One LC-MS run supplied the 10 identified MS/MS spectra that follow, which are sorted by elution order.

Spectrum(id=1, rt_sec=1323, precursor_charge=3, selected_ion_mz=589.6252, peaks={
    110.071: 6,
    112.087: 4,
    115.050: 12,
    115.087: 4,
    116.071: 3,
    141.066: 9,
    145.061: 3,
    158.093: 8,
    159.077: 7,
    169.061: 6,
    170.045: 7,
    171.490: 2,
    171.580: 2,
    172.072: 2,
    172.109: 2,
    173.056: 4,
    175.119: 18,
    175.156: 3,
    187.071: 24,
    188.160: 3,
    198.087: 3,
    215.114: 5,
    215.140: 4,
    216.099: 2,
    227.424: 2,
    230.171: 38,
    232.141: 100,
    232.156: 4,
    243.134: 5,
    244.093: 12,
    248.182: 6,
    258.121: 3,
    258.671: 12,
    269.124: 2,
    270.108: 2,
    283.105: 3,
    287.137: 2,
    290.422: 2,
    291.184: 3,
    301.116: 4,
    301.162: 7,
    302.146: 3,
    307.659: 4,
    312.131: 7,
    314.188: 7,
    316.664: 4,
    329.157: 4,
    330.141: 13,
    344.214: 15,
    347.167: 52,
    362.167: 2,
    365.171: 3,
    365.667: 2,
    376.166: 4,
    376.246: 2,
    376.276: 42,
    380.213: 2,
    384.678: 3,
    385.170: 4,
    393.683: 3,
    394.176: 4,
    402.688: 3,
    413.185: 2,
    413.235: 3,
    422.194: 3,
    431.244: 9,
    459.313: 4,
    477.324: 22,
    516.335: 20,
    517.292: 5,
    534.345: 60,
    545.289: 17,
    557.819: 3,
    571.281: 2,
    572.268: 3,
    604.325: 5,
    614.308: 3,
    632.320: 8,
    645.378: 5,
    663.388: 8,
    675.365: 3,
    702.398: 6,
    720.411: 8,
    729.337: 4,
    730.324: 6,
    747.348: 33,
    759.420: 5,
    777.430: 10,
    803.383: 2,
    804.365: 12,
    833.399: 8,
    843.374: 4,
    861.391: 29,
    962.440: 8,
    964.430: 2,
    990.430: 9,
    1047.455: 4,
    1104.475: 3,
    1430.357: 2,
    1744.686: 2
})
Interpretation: (tmt)-NSNSDGGEGGEGTK(tmt) (prob. 99%)
Calculated mass: 1765.8484 Da | Explained intensity: 58% | Residues whose order the peaks leave open: none
Labelled peaks: 534.345: y3 | 376.276: y1 | 230.171: tag ion | 747.348: b5 | 861.391: b7 | 187.071: int(GE) | 477.324: y2 | 516.335: y3-H2O | 545.289: b3 | 344.214: b1 | 115.050: int(GG) | 244.093: int(GGE) | 258.671: y3-H2O²⁺ | 804.365: b6 | 777.430: y6 | 431.244: b2 | 141.066: int(GT-H2O) | 990.430: b8 | 663.388: y4 | 632.320: b4 | 962.440: a8 | 720.411: y5 | 833.399: a7 | 159.077: int(GT) | 169.061: int(GE-H2O) | 702.398: y5-H2O | 730.324: b5-NH3 | 517.292: a3 | 645.378: y4-H2O | 759.420: y6-H2O | 604.325: a4 | 301.116: int(GGEG) | 1047.455: b9 | 843.374: b7-H2O | 459.313: y2-H2O | 173.056: int(DG) | 729.337: b5-H2O | 614.308: b4-H2O | 1104.475: b10 | 413.235: b2-H2O | 145.061: int(DG-CO) | 380.213: y6-H2O²⁺

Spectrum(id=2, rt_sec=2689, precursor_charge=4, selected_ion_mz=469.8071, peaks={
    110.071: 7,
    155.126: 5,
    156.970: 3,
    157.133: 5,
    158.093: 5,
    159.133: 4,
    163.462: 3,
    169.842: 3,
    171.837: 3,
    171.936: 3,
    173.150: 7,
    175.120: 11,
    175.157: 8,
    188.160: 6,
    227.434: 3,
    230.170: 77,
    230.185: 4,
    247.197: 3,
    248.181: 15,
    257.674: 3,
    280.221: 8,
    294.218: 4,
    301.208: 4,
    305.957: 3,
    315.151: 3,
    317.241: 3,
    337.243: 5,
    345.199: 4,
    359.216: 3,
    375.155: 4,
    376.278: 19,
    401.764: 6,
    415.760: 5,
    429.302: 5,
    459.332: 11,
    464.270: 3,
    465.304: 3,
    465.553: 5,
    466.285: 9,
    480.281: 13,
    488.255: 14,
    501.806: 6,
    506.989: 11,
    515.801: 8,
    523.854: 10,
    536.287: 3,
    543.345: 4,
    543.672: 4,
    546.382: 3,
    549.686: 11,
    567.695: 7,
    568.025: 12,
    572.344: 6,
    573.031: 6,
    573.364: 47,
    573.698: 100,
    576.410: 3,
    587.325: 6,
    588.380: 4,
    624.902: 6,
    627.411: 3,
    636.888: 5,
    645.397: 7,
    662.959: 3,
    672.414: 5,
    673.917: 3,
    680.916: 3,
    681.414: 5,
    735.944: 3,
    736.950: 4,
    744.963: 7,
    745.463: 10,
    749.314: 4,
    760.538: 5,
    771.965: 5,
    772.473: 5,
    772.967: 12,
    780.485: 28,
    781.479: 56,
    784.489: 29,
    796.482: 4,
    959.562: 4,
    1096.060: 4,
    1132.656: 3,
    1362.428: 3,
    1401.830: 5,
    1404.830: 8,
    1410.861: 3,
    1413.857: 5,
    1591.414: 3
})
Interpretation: (tmt)-K(tmt)NEEALK(tmt)K(tmt) (prob. 90%)
Calculated mass: 1875.1965 Da | Explained intensity: 22% | Residues whose order the peaks leave open: none
Labelled peaks: 230.170: tag ion | 376.278: y1 | 480.281: b4²⁺ | 459.332: y4²⁺ | 523.854: y5²⁺ | 515.801: b5²⁺ | 645.397: y7²⁺ | 572.344: b6²⁺ | 465.553: p-NH3⁴⁺ | 636.888: y7-NH3²⁺ | 415.760: b3²⁺ | 588.380: y6²⁺ | 959.562: b4 | 294.218: b1²⁺ | 465.304: p-H2O⁴⁺

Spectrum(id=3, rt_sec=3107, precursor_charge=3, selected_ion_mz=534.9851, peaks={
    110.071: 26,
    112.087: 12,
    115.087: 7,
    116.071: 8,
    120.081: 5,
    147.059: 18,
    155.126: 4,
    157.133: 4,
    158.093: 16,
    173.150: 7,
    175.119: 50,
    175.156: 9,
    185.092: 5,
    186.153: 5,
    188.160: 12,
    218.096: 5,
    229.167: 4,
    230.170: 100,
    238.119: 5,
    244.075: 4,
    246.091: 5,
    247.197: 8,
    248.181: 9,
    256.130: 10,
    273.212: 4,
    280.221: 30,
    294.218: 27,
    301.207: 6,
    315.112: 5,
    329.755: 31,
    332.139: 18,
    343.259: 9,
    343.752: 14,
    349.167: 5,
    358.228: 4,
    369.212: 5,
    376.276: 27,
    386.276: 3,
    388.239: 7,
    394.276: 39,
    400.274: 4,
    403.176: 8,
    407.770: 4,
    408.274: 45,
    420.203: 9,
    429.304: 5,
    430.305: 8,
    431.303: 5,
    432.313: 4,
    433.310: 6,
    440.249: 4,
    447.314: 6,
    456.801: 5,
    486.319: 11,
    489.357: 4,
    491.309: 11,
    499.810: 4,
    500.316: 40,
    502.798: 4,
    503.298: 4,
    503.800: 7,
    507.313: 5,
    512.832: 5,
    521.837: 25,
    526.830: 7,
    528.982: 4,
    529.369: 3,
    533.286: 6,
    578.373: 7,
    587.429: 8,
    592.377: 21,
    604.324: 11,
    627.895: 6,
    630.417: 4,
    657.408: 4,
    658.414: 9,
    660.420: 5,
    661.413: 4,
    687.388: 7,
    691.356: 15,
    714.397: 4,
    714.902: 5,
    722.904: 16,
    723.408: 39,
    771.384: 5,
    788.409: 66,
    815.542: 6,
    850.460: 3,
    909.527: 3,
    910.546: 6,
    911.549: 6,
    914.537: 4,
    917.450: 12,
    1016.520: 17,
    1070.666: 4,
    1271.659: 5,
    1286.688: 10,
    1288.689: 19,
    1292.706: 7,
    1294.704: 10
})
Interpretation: [+229.1629]-K[+229.1629]VEPSALAC[+71.0371]R (prob. 90%)
Labelled peaks: 230.170: tag ion | 788.409: y7 | 175.119: y1 | 408.274: b3²⁺ | 500.316: b5²⁺ | 294.218: b1²⁺ | 592.377: b7²⁺ | 332.139: y2-NH3 | 1016.520: y9 | 158.093: y1-NH3 | 691.356: y6 | 343.752: b2²⁺ | 112.087: imm R-NH3 | 917.450: y8 | 604.324: y5 | 491.309: b5-H2O²⁺ | 256.130: int(PSA) | 420.203: y3 | 403.176: y3-NH3 | 587.429: b1 | 526.830: b6-H2O²⁺ | 627.895: b8²⁺ | 815.542: b3 | 533.286: y4 | 238.119: int(PSA-H2O) | 771.384: y7-NH3 | 456.801: b4²⁺ | 349.167: y2 | 369.212: int(PSAL) | 1070.666: b6 | 528.982: p-H2O³⁺ | 440.249: int(PSALA)

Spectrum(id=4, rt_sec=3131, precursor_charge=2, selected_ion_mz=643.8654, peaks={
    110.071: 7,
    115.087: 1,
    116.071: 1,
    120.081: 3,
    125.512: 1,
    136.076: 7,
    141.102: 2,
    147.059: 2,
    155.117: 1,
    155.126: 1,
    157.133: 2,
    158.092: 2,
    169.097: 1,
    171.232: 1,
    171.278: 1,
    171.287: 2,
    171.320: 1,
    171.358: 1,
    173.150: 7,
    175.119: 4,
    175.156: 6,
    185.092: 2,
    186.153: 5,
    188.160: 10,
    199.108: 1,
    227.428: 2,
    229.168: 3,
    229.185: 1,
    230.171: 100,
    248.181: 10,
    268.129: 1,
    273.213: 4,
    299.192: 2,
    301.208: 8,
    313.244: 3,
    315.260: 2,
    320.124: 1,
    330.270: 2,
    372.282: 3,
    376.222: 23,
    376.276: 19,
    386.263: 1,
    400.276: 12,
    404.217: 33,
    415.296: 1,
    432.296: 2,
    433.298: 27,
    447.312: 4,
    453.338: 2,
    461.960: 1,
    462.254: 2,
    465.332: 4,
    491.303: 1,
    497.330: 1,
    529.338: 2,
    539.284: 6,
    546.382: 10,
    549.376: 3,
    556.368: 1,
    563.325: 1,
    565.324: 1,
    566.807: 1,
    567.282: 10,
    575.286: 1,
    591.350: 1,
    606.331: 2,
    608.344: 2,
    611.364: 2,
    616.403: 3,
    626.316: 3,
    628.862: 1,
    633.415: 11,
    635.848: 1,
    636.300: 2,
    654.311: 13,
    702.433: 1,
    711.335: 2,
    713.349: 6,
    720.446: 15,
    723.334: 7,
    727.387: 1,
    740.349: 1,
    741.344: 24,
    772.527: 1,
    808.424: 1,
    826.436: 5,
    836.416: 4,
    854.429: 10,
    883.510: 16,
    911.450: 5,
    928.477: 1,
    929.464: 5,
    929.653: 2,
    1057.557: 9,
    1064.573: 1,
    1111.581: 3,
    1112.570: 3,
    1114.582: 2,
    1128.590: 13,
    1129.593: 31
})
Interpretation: [+229.1629]-C[+71.0371]YSSIGK[+229.1629] (prob. 90%)
Labelled peaks: 230.171: tag ion | 404.217: b1 | 433.298: y2 | 741.344: b4 | 376.222: a1 | 376.276: y1 | 883.510: y6 | 720.446: y5 | 654.311: b3 | 633.415: y4 | 854.429: b5 | 567.282: b2 | 546.382: y3 | 723.334: b4-H2O | 136.076: imm Y | 713.349: a4 | 539.284: a2 | 911.450: b6 | 826.436: a5 | 836.416: b5-H2O | 626.316: a3 | 636.300: b3-H2O | 702.433: y5-H2O

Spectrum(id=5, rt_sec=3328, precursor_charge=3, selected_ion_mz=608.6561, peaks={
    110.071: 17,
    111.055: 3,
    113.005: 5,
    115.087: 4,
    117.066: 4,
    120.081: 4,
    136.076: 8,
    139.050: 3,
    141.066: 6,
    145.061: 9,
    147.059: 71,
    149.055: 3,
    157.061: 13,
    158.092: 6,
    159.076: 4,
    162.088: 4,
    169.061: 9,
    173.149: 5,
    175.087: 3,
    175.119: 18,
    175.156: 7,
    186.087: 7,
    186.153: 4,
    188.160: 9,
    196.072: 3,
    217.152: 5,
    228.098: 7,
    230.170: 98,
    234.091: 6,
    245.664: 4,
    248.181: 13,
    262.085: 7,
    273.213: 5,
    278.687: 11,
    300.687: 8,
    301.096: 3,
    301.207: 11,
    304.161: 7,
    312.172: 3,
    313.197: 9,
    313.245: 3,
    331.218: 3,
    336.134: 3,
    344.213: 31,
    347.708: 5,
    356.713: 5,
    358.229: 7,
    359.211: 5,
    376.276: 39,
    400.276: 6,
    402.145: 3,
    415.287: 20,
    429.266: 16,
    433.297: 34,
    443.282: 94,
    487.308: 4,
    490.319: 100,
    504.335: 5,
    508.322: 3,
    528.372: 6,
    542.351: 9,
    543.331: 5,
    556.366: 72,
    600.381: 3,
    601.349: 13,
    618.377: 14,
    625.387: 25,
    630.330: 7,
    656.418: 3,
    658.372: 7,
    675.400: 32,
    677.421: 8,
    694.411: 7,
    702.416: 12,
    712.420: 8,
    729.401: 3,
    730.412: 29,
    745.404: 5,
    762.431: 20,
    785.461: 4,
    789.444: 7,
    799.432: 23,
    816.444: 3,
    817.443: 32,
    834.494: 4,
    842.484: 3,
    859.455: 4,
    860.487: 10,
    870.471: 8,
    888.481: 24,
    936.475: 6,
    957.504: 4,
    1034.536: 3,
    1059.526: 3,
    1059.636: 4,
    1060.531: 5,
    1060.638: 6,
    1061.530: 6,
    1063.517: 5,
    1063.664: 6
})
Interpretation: [+229.1629]-NVLC[+71.0371]SAC[+71.0371]SGQGGK[+229.1629] (prob. 90%)
Labelled peaks: 490.319: y3 | 230.170: tag ion | 443.282: b2 | 556.366: b3 | 376.276: y1 | 433.297: y2 | 817.443: b5 | 675.400: y5 | 344.213: b1 | 730.412: b4 | 888.481: b6 | 799.432: b5-H2O | 415.287: a2 | 762.431: y6 | 618.377: y4 | 601.349: y4-NH3 | 702.416: a4 | 860.487: a6 | 145.061: int(SG) | 870.471: b6-H2O | 186.087: int(GQ) | 658.372: y5-NH3 | 789.444: a5 | 262.085: int(C[+71.0371]S) | 936.475: y7 | 234.091: int(C[+71.0371]S-CO) | 141.066: int(SA-H2O) | 528.372: a3 | 158.092: int(GQ-CO) | 745.404: y6-NH3 | 217.152: y2²⁺ | 117.066: int(SG-CO) | 159.076: int(SA) | 245.664: y3²⁺

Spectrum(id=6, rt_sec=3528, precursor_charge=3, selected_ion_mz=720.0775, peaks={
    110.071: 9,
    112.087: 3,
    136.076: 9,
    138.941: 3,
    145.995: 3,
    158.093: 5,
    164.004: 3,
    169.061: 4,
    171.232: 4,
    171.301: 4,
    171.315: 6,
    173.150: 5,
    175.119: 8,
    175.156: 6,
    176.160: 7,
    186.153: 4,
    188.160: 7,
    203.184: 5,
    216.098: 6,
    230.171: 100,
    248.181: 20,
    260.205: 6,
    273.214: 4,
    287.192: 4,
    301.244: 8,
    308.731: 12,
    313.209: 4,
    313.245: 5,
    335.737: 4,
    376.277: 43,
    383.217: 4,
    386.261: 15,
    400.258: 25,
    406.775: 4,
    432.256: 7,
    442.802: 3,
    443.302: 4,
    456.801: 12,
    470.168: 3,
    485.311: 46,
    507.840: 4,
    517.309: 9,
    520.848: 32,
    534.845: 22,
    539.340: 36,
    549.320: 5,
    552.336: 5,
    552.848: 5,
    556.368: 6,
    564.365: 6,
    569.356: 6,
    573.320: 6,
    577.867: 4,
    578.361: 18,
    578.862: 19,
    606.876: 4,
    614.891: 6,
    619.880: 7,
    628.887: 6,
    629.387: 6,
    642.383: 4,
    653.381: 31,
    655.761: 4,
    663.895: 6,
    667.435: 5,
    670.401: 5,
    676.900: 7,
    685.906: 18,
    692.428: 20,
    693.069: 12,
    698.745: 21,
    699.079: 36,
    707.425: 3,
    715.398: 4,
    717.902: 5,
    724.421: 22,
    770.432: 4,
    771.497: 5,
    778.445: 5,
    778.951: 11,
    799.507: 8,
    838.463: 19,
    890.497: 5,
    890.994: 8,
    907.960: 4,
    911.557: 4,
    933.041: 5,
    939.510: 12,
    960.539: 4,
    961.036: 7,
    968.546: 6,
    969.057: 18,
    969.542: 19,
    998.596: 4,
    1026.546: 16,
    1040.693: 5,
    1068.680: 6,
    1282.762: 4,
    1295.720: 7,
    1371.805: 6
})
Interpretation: (tmt)-M(ox)K(tmt)ELGVSTNANYK(tmt) (prob. 99%)
Calculated mass: 2157.2072 Da | Explained intensity: 37% | Residues whose order the peaks leave open: M1-E3, L4-G5
Labelled peaks: 230.171: tag ion | 376.277: y1 | 539.340: y2 | 699.079: p-CH4SO³⁺+i | 653.381: y3 | 724.421: y4 | 698.745: p-CH4SO³⁺ | 838.463: y5 | 1026.546: y7 | 939.510: y6 | 517.309: b5²⁺ | 136.076: imm Y | 799.507: b3-CH4SO | 432.256: b3²⁺ | 1295.720: y10 | 1068.680: b6-CH4SO | 717.902: b9²⁺

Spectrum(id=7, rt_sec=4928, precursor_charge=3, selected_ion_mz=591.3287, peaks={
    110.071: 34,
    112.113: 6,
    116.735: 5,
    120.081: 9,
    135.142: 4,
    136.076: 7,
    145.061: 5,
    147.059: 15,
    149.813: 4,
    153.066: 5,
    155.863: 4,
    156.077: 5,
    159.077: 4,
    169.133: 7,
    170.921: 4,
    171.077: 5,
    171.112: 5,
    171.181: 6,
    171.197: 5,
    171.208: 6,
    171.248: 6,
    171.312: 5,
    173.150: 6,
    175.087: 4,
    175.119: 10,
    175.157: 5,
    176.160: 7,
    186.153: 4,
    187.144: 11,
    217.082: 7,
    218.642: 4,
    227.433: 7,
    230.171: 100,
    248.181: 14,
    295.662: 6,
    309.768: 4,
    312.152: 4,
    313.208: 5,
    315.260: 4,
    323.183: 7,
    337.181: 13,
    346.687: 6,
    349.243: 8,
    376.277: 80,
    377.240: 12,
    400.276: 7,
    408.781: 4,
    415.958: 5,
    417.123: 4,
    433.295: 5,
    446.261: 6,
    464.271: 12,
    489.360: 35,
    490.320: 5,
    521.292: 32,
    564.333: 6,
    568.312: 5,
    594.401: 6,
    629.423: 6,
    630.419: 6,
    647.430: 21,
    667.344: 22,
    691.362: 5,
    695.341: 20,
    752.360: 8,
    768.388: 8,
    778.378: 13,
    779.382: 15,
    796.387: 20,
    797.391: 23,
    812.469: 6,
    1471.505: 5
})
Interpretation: [+229.1629]-FSGC[+71.0371]TLTDGTLK[+229.1629] (prob. 90%)
Labelled peaks: 230.171: tag ion | 376.277: y1 | 489.360: y2 | 521.292: b3 | 667.344: a4 | 647.430: y4 | 796.387: b5 | 695.341: b4 | 778.378: b5-H2O | 464.271: b2 | 377.240: b1 | 120.081: imm F | 349.243: a1 | 768.388: a5 | 446.261: b2-H2O | 629.423: y4-H2O

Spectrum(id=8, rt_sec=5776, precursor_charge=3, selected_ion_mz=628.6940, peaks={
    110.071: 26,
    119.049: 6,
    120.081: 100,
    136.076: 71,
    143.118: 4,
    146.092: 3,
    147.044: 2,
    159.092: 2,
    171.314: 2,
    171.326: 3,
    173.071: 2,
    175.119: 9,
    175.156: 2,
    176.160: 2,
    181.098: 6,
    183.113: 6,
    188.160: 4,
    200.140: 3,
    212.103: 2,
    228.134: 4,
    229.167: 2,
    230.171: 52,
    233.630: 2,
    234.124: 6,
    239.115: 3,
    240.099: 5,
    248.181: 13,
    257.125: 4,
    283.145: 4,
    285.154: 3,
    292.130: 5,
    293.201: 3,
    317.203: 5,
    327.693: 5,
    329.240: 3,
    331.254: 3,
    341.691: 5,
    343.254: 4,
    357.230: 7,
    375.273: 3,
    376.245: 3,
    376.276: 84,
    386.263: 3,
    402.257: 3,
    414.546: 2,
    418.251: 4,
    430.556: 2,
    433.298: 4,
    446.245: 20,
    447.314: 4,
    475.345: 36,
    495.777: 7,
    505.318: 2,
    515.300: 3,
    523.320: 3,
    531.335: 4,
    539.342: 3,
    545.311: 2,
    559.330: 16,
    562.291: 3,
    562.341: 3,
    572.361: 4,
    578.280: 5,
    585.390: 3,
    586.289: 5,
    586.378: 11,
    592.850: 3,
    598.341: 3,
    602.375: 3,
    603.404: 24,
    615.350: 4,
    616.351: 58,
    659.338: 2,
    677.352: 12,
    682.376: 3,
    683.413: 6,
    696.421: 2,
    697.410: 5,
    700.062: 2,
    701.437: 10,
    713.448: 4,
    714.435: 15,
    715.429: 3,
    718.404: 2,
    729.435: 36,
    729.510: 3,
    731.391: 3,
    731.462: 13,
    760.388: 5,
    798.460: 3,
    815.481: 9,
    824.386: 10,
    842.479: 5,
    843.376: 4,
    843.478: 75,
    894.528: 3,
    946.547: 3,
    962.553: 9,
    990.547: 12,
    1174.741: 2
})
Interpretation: (tmt)-SELGLNFYQQVK(tmt) (prob. 99%)
Calculated mass: 1883.0558 Da | Explained intensity: 70% | Residues whose order the peaks leave open: none
Labelled peaks: 120.081: imm F | 376.276: y1 | 843.478: b6 | 136.076: imm Y | 616.351: b4 | 230.171: tag ion | 475.345: y2 | 729.435: b5 | 603.404: y3 | 446.245: b2 | 559.330: b3 | 714.435: y4-NH3 | 731.462: y4 | 990.547: b7 | 586.378: y3-NH3 | 701.437: a5 | 815.481: a6 | 962.553: a7 | 317.203: b1 | 292.130: int(YQ) | 418.251: a2 | 531.335: a3 | 228.134: int(LN) | 713.448: y4-H2O | 257.125: int(QQ) | 894.528: y5 | 598.341: b4-H2O | 200.140: int(LN-CO) | 285.154: int(GLN) | 585.390: y3-H2O

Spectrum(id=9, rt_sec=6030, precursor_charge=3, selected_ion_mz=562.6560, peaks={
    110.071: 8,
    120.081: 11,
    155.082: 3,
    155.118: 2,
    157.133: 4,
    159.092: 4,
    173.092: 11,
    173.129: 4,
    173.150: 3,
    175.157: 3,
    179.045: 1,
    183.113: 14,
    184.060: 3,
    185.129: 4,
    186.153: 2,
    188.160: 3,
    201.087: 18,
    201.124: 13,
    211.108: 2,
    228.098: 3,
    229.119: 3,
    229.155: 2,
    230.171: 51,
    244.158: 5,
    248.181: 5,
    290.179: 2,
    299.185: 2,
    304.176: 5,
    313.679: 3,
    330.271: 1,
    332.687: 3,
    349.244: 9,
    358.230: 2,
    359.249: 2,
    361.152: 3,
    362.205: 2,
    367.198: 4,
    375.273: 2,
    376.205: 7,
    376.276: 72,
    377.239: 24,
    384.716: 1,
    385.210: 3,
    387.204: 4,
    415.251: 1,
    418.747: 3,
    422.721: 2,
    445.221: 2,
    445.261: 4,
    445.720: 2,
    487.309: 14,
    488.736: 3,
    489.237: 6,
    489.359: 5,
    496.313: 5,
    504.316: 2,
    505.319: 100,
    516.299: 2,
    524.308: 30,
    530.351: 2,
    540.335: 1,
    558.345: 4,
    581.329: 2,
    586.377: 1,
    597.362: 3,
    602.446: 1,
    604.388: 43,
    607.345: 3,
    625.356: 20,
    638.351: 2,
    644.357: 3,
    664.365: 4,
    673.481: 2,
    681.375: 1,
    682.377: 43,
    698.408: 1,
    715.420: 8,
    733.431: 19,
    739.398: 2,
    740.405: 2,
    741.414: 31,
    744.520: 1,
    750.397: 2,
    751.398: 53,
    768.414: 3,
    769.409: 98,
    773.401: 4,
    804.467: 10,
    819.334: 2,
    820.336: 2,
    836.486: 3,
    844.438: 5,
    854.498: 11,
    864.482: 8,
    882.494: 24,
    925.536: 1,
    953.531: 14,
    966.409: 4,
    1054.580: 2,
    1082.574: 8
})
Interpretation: (tmt)-FFTGSLAEVEK(tmt) (prob. 99%)
Calculated mass: 1684.9442 Da | Explained intensity: 83% | Residues whose order the peaks leave open: none
Labelled peaks: 505.319: y2 | 769.409: b5 | 376.276: y1 | 751.398: b5-H2O | 230.171: tag ion | 604.388: y3 | 682.377: b4 | 741.414: a5 | 524.308: b2 | 377.239: b1 | 882.494: b6 | 625.356: b3 | 733.431: y4 | 201.087: int(AE) | 487.309: y2-H2O | 183.113: int(SL-H2O) | 953.531: b7 | 201.124: int(SL) | 120.081: imm F | 854.498: a6 | 173.092: int(AE-CO) | 804.467: y5 | 349.244: a1 | 715.420: y4-H2O | 1082.574: b8 | 864.482: b6-H2O | 496.313: a2 | 244.158: y2-H2O²⁺ | 157.133: int(LA-CO) | 664.365: b4-H2O | 173.129: int(SL-CO) | 185.129: int(LA) | 597.362: a3 | 229.119: int(EV) | 607.345: b3-H2O | 1054.580: a8 | 359.249: y1-NH3 | 211.108: int(EV-H2O) | 925.536: a7 | 586.377: y3-H2O

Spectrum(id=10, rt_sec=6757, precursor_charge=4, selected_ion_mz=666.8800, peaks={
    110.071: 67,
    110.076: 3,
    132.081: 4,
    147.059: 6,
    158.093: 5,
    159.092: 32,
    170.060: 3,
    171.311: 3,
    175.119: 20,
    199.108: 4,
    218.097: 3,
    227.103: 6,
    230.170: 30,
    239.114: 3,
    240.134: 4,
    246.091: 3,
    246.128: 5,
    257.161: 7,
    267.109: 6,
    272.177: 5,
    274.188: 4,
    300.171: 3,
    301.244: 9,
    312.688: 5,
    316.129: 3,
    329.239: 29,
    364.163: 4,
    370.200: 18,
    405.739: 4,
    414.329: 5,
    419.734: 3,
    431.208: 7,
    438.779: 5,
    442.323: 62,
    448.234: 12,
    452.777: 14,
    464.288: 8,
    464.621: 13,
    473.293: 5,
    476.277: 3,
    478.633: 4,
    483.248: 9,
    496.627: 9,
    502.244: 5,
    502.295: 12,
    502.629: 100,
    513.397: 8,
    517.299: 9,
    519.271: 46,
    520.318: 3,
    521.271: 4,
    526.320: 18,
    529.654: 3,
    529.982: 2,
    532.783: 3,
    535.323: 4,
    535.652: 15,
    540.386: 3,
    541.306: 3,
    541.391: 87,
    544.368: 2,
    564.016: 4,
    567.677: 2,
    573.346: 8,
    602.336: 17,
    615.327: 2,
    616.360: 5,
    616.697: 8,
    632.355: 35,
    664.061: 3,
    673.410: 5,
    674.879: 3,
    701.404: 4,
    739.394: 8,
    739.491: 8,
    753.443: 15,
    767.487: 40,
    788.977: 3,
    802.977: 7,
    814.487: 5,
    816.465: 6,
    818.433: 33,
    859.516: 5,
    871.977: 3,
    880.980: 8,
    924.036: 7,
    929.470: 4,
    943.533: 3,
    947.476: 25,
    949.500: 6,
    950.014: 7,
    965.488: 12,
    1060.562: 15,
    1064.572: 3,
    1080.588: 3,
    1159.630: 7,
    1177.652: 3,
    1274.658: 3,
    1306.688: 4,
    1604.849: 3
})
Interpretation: [+229.1629]-VLVPEHEK[+229.1629]DVLEWIAC[+71.0371]VR (prob. 90%)
Labelled peaks: 502.629: b9³⁺ | 541.391: b3 | 110.071: imm H | 442.323: b2 | 519.271: y4 | 767.487: b5 | 632.355: y5 | 818.433: y6 | 159.092: imm W | 230.170: tag ion | 329.239: b1 | 947.476: y7 | 175.119: y1 | 602.336: int(EK[+229.1629]D) | 535.652: b10³⁺ | 753.443: b9²⁺ | 1060.562: y8 | 452.777: b6²⁺ | 464.621: b8³⁺+i | 448.234: y3 | 965.488: int(PEHEK[+229.1629]D) | 301.244: a1 | 517.299: b7²⁺ | 739.394: int(HEK[+229.1629]D) | 739.491: a5 | 464.288: b8³⁺ | 880.980: y12²⁺ | 573.346: b11³⁺ | 616.697: b12³⁺+i | 513.397: a3 | 431.208: y3-NH3 | 802.977: b10²⁺ | 1159.630: y9 | 257.161: y2-NH3 | 924.036: b12²⁺ | 267.109: int(EH) | 816.465: y11²⁺ | 227.103: int(PE) | 473.293: int(K[+229.1629]D) | 616.360: b12³⁺ | 502.244: y4-NH3 | 859.516: b11²⁺ | 272.177: int(WI-CO) | 158.093: y1-NH3 | 414.329: a2 | 199.108: int(PE-CO) | 929.470: y7-H2O | 274.188: y2 | 701.404: int(EK[+229.1629]DV) | 364.163: int(PEH) | 246.091: int(AC[+71.0371]) | 239.114: int(EH-CO) | 871.977: y12-H2O²⁺ | 316.129: int(EW) | 1274.658: y10 | 218.097: int(AC[+71.0371]-CO) | 300.171: int(WI) | 615.327: y5-NH3

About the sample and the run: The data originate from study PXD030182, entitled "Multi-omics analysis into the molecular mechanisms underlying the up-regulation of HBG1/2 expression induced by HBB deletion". Source organism: Homo sapiens. The study asks how homozygous knockout of HBB in the human erythroid progenitor cell line HUDEP2 leads to up-regulation of HBG1/2 (fetal globin). Wild-type and HBB-knockout cells (three biological replicates each) were compared by ATAC-seq, RNA-seq, TMT-labelled proteomics and TiO2-enriched phosphoproteomics. Sample conditions: strain: HUDEP2; material: cells; mixed conditions: wild type and HBB knockout. Peptides were produced with trypsin as the protease. MS2 spectra: HCD, acquired on LTQ Orbitrap.